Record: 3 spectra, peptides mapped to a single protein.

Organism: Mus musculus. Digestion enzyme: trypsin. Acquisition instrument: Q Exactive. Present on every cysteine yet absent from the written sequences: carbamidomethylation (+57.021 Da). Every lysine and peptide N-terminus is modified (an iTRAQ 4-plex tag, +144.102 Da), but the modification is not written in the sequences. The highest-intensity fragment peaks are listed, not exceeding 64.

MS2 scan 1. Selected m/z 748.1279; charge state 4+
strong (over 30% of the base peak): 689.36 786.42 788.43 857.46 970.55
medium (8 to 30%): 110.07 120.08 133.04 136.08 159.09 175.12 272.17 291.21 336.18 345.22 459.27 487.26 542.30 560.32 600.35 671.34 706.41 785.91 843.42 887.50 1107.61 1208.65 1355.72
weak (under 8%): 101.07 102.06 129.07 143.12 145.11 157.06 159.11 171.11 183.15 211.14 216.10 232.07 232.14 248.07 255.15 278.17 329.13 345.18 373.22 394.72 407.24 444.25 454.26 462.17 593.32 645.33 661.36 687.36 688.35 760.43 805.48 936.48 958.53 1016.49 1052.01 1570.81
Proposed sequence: SINTEVVACSVDSQFTHLAWINTPR [99%]
Fragment ions:
mz,ion
175.12,y1
272.17,y2
373.22,y3
487.26,y4
600.35,y5
786.42,y6
857.46,y7
970.55,y8
1107.61,y9
1208.65,y10
1355.72,y11
1570.81,y13
785.91,y13^2
843.42,y14^2
936.48,y16^2
1016.49,y17^2
1052.01,y18^2
232.14,b1
345.22,b2
459.27,b3
560.32,b4
689.36,b5
788.43,b6
887.50,b7
958.53,b8
255.15,y2-NH3
542.30,b4-H2O
671.34,b5-H2O
661.36,a5
760.43,a6
143.12,int VA-CO
171.11,int VA
216.10,int NT
232.07,int AC
248.07,int CS
462.17,int CSVD
101.07,Q immonium
102.06,E immonium
110.07,H immonium
120.08,F immonium
133.04,C(cam) immonium
159.09,W immonium
145.11,intact tag

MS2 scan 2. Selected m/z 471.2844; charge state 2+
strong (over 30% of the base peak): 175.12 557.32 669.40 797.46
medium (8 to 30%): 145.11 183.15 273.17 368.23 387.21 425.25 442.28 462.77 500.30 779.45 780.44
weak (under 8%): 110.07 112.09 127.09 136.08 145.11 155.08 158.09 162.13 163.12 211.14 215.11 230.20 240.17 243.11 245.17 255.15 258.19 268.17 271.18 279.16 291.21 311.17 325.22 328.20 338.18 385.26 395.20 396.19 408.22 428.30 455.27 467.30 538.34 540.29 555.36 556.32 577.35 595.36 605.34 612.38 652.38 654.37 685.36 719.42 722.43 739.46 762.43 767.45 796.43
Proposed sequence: QGGLGPIR [99%]
Fragment ions:
mz,ion
175.12,y1
385.26,y3
442.28,y4
555.36,y5
612.38,y6
669.40,y7
273.17,b1
387.21,b3
500.30,b4
557.32,b5
654.37,b6
767.45,b7
158.09,y1-NH3
271.18,y2-NH3
368.23,y3-NH3
425.25,y4-NH3
538.34,y5-NH3
595.36,y6-NH3
652.38,y7-NH3
540.29,b5-NH3
245.17,a1
739.46,a7
462.77,p-NH3^2
127.09,int GP-CO
155.08,int GP
183.15,int PI-CO
211.14,int PI
268.17,int LGP
112.09,R-NH3 immonium
145.11,intact tag

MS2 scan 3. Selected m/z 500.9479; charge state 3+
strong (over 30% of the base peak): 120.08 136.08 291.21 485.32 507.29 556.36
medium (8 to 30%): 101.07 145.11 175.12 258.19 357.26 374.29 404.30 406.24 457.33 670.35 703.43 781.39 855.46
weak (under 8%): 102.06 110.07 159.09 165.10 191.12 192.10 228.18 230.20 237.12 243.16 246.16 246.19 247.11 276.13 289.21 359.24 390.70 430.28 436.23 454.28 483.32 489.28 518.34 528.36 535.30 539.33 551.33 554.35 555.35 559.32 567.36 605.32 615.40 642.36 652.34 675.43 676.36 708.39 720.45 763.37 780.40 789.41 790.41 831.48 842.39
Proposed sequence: LVQAFQYTDK [99%]
Fragment ions:
mz,ion
291.21,y1
406.24,y2
507.29,y3
670.35,y4
258.19,b1
357.26,b2
485.32,b3
556.36,b4
703.43,b5
831.48,b6
489.28,y3-H2O
652.34,y4-H2O
780.40,y5-H2O
781.39,y5-NH3
390.70,y5-H2O^2
539.33,b4-NH3
230.20,a1
457.33,a3
528.36,a4
675.43,a5
276.13,int FQ
101.07,Q immonium
120.08,F immonium
136.08,Y immonium
145.11,intact tag

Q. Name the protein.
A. Peroxiredoxin-4 (Prdx4, O08807).

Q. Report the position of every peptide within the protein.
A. SINTEVVACSVDSQFTHLAWINTPR (143-167), QGGLGPIR (169-176), LVQAFQYTDK (234-243).

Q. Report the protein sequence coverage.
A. The covered part amounts to 43 of 274 residues (16%).